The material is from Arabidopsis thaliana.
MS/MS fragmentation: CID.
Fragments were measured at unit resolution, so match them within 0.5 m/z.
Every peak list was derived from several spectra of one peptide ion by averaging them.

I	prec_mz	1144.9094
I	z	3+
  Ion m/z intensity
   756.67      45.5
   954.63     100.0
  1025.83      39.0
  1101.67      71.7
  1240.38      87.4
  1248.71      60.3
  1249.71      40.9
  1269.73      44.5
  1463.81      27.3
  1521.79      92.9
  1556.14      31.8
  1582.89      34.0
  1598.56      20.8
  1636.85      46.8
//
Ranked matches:
* [iTRAQ8plex]-HTGPGILSMANAGANTN[Deamidated]GSQFFIC[Carbamidomethyl]TEK[iTRAQ8plex] (50%)
* [iTRAQ8plex]-HTGPGILSMANAGAN[Deamidated]TNGSQFFIC[Carbamidomethyl]TEK[iTRAQ8plex] (15%)
* [iTRAQ8plex]-HTGPGILSMAN[Deamidated]AGANTNGSQFFIC[Carbamidomethyl]TEK[iTRAQ8plex] (15%)
* [iTRAQ8plex]-HTGPGILSMANAGANTNGSQ[Deamidated]FFIC[Carbamidomethyl]TEK[iTRAQ8plex] (10%)
The doubt is over which residue is modified.
Assignments for the first candidate:
  756.67 b13^2
  954.63 y5
  1025.83 y16^2
  1101.67 y6
  1240.38 b22^2
  1248.71 y7
  1249.71 y7+i
  1269.73 b10
  1463.81 y9
  1582.89 b14